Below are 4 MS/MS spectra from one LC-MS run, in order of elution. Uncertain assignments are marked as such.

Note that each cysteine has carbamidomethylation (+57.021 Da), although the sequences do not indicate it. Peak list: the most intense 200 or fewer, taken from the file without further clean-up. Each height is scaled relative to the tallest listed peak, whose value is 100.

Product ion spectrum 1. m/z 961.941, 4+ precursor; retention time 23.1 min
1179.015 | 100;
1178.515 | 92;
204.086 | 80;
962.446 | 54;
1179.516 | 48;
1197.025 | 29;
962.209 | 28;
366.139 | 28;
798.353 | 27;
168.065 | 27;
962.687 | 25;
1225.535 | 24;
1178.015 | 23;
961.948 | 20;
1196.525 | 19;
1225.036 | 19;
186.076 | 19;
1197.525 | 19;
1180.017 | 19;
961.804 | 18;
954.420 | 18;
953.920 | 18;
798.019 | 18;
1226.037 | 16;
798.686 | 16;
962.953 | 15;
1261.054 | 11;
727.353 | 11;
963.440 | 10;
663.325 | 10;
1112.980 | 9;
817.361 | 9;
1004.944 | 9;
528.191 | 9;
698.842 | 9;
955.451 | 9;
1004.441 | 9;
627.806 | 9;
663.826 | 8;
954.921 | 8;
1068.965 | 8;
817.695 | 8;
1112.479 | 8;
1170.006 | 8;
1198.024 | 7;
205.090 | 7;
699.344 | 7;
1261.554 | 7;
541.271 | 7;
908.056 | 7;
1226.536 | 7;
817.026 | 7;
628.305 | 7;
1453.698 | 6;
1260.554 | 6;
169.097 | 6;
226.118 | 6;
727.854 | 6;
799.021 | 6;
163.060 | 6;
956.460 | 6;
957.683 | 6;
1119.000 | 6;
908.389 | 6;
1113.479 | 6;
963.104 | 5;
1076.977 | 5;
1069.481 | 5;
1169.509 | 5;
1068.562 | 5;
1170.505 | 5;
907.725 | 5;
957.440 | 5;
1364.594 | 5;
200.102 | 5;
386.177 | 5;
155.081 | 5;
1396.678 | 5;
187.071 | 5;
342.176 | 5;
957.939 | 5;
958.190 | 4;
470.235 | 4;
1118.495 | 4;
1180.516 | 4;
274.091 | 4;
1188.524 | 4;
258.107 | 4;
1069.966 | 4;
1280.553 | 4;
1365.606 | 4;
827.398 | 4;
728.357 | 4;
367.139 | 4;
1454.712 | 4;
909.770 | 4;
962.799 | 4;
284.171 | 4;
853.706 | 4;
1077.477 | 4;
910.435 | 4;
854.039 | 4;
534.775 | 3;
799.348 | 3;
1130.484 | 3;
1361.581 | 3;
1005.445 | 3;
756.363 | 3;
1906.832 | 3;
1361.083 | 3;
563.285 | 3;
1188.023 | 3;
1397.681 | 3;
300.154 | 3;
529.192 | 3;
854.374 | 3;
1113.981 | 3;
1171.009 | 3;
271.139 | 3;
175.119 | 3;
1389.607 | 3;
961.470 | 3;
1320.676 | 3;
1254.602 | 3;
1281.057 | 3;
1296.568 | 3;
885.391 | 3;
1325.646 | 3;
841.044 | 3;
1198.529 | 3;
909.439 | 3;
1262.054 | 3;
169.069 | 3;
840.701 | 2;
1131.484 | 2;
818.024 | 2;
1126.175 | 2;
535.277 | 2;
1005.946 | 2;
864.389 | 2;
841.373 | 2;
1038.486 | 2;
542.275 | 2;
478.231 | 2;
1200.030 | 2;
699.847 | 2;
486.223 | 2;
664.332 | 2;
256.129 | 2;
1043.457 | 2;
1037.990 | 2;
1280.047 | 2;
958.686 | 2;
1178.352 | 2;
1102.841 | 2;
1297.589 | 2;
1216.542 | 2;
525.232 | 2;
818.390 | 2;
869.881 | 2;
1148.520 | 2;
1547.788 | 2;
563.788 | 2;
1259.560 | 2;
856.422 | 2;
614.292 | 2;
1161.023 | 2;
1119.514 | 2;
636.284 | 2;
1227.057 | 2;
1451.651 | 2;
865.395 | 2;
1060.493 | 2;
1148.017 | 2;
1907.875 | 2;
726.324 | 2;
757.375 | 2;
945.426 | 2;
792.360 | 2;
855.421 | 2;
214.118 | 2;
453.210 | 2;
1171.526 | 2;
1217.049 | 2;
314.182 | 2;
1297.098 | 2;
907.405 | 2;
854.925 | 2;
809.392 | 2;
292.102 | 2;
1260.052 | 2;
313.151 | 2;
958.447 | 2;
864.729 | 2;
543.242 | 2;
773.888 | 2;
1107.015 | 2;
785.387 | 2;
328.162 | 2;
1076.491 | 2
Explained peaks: 284.17 y_2 +HK, 885.39 y_7, 1043.46 y_9 +SA, 1130.48 y_10 +S, 1364.59 y_12 +PH, 726.32 y_13++ +S, 869.88 y_16++ +GTE, 1906.83 y_18 +PA, 953.92 y_18++, 636.28 y_18+++, 1004.44 y_19++ +T, 1068.97 y_20++ +E, 1112.48 y_21++ +S, 1196.53 y_23++ +PA, 798.02 y_23+++, 1225.04 y_24++ +G, 817.03 y_24+++, 1260.55 y_25++ +A, 840.70 y_25+++, 864.39 y_26+++ +A, 907.41 y_27+++ +E, 214.12 b_3 +AAA, 271.14 b_4 +G, 342.18 b_5 +A, 470.24 b_6 +Q, 541.27 b_7 +A, 756.36 b_9 +SQ, 827.40 b_10 +A, 955.45 b_11 +Q, 1254.60 b_14 +LGE, 1325.65 b_15 +A, 1396.68 b_16 +A, 1453.70 b_17 +G, 1188.02 y_23-NH3++, 453.21 b_6-NH3, 809.39 b_10-H2O, 314.18 a_5, 957.44 prec-H2O++++, 957.68 prec-NH3++++, 200.10 int. AAG, 226.12 int. AGP, 256.13 int. PAS, 258.11 int. GEA, 300.15 int. LGE, 313.15 int. GPAS, 328.16 int. QAQ, 543.24 int. PAGTES, 542.28 b_7 13C, 798.35 y_23+++ 13C, 798.69 y_23+++ 13C2, 799.02 y_23+++ 13C3, 817.36 y_24+++ 13C, 817.70 y_24+++ 13C2, 818.02 y_24+++ 13C3, 864.73 y_26+++ 13C, 954.42 y_18++ 13C, 954.92 y_18++ 13C2, 956.46 b_11 13C, 957.94 prec-NH3++++ 13C, 958.19 prec-NH3++++ 13C2, 958.45 prec-NH3++++ 13C3, 1004.94 y_19++ 13C, 1005.45 y_19++ 13C2, 1005.95 y_19++ 13C3, 1112.98 y_21++ 13C, 1113.48 y_21++ 13C2, 1113.98 y_21++ 13C3, 1131.48 y_10 13C, 1188.52 y_23-NH3++ 13C, 1197.03 y_23++ 13C, 1197.53 y_23++ 13C2, 1198.02 y_23++ 13C3, 1225.54 y_24++ 13C, 1226.04 y_24++ 13C2, 1226.54 y_24++ 13C3, 1261.05 y_25++ 13C, 1261.55 y_25++ 13C2, 1262.05 y_25++ 13C3, 1365.61 y_12 13C, 1397.68 b_16 13C, 1454.71 b_17 13C
Candidate sequences:
1. AAAGAQASQAQLGEAAGPASETPAGTESPHSSASPCQEHK (very high, 99%)

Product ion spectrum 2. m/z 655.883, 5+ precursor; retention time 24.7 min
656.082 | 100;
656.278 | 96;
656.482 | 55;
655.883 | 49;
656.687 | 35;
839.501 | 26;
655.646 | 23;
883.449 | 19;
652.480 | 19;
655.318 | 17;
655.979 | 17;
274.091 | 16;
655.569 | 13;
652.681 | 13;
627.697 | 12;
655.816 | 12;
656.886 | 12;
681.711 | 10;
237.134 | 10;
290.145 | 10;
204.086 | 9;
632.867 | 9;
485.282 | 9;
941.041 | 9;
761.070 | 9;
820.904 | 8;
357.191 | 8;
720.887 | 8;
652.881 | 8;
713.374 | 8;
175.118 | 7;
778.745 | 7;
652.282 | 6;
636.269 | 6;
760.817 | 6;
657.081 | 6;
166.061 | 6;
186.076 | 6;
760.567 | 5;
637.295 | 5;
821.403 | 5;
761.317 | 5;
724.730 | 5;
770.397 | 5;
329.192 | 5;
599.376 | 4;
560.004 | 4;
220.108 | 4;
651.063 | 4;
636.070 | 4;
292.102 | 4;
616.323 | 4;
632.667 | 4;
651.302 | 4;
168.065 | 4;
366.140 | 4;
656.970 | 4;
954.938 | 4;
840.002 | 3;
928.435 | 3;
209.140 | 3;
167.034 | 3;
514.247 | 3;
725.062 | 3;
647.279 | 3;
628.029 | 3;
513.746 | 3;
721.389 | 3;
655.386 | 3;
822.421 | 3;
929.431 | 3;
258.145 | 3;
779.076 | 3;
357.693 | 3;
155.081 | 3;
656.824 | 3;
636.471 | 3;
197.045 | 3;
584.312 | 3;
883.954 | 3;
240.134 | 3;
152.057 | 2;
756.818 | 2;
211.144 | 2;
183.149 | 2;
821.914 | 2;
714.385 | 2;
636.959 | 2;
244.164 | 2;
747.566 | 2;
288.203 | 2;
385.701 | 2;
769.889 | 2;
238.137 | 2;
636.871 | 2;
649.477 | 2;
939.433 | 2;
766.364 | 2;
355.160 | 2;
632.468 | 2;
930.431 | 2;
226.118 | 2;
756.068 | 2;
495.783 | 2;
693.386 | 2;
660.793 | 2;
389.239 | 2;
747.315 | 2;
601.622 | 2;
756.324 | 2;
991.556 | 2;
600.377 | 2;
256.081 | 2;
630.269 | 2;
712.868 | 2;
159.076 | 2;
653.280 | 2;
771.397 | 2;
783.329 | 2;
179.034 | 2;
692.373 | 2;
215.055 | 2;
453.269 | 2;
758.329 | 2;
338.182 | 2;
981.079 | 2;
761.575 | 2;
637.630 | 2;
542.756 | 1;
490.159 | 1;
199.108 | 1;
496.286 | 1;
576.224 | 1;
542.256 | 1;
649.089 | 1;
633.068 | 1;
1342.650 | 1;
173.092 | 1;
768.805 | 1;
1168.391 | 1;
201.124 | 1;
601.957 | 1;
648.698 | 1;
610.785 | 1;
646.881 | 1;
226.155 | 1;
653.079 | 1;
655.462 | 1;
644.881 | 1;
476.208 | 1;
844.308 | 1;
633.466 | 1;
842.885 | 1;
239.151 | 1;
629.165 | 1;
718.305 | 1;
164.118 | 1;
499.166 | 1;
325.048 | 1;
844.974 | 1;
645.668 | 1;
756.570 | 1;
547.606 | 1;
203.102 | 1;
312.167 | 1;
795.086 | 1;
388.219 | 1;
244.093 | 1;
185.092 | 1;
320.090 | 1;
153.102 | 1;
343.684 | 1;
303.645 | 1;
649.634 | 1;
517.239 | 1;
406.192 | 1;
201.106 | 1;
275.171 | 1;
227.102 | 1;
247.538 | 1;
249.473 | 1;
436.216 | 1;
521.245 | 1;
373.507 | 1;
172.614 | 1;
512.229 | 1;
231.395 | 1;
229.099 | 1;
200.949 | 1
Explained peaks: none made
Candidate sequences: no confident match

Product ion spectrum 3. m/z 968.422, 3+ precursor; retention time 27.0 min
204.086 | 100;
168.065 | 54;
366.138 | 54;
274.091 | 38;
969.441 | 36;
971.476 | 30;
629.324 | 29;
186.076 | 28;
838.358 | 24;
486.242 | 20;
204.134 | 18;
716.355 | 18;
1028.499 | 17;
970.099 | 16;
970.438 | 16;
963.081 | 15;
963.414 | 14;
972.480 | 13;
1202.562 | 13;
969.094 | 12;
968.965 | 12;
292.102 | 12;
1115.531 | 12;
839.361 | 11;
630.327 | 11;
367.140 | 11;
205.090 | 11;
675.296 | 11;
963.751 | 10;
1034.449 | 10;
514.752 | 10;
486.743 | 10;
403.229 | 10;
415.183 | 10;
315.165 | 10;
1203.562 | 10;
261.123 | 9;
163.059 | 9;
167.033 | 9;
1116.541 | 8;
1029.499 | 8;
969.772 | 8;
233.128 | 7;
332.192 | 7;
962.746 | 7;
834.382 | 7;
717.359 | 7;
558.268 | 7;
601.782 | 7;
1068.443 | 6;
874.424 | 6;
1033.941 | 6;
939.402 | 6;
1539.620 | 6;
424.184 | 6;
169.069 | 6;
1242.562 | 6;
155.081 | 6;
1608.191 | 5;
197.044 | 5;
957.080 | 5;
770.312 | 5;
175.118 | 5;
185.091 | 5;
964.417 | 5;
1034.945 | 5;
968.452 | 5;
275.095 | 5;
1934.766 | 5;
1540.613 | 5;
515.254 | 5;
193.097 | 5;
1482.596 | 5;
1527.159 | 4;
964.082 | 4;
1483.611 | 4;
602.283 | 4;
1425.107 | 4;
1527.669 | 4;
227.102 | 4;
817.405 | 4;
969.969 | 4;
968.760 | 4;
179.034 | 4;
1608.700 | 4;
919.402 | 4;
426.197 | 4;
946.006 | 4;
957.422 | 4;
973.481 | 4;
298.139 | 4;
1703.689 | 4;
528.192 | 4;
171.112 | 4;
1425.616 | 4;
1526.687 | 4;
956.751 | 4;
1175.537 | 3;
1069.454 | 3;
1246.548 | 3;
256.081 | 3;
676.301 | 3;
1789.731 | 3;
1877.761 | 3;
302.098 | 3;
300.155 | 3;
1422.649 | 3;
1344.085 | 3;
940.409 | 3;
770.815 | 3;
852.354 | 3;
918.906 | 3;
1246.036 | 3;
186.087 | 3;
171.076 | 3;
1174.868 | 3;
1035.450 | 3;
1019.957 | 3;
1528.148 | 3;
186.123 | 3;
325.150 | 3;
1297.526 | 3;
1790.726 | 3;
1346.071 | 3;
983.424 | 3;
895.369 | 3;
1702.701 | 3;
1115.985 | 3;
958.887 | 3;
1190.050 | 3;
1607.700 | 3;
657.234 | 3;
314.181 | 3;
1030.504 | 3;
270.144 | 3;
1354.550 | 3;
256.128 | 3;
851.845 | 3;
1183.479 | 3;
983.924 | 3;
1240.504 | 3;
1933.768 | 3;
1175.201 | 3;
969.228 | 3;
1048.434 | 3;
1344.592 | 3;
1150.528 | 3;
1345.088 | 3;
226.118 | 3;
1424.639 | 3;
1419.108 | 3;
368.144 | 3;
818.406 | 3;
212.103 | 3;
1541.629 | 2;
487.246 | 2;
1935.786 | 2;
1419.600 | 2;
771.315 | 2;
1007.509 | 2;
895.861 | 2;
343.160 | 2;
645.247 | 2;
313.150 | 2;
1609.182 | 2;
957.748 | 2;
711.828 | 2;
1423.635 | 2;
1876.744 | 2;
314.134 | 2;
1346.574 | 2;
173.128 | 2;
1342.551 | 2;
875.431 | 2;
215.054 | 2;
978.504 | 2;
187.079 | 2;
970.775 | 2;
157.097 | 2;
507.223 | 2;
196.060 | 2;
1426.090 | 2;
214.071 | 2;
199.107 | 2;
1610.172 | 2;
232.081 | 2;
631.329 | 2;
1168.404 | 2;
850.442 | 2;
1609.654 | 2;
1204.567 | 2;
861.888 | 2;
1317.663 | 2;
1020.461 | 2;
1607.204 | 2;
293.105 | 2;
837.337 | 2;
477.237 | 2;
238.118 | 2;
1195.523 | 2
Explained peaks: 204.13 y_2 +GK, 332.19 y_3 +Q, 403.23 y_4 +A, 629.32 y_6 +PE, 315.17 y_6++, 716.36 y_7 +S, 817.41 y_8 +T, 874.42 y_9 +G, 971.48 y_10 +P, 486.24 y_10++, 1028.50 y_11 +G, 514.75 y_11++, 1115.53 y_12 +S, 558.27 y_12++, 1202.56 y_13 +S, 601.78 y_13++, 1422.65 y_15 +GY, 711.83 y_15++, 171.11 b_2 +LG, 300.16 b_3 +E, 415.18 b_4 +D, 675.30 b_6 +PY, 838.36 b_7 +Y, 939.40 b_8 +T, 1068.44 b_9 +E, 186.12 y_2-H2O, 314.18 y_3-H2O, 477.24 y_10-H2O++, 962.75 prec-NH3+++, 212.10 int. GPG, 238.12 int. PGT-H2O, 256.13 int. PGT, 298.14 int. PEA, 302.10 int. GED, 313.15 int. GPGT, 314.13 int. SPE, 343.16 int. PGTS, 424.18 int. PYY, 426.20 int. PEAQ, 486.74 y_10++ 13C, 487.25 y_10++ 13C2, 515.25 y_11++ 13C, 602.28 y_13++ 13C, 630.33 y_6 13C, 631.33 y_6 13C2, 676.30 b_6 13C, 717.36 y_7 13C, 818.41 y_8 13C, 839.36 b_7 13C, 875.43 y_9 13C, 940.41 b_8 13C, 963.08 prec-NH3+++ 13C, 963.41 prec-NH3+++ 13C2, 963.75 prec-NH3+++ 13C3, 972.48 y_10 13C, 973.48 y_10 13C2, 1029.50 y_11 13C, 1030.50 y_11 13C2, 1069.45 b_9 13C, 1116.54 y_12 13C, 1203.56 y_13 13C, 1204.57 y_13 13C2
Candidate sequences:
1. LGEDPYYTENGGGQGYSSGPGTSPEAQGK (very high, 99%)

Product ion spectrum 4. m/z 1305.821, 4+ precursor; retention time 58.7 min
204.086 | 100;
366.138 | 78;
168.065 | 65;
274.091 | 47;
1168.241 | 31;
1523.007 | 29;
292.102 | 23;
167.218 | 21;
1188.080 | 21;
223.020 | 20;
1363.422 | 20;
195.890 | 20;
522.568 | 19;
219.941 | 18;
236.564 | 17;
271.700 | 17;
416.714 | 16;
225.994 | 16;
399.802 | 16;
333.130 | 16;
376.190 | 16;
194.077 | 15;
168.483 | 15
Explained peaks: none made
Candidate sequences: no reliable match

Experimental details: Protease: trypsin. Spectra were acquired by HCD fragmentation.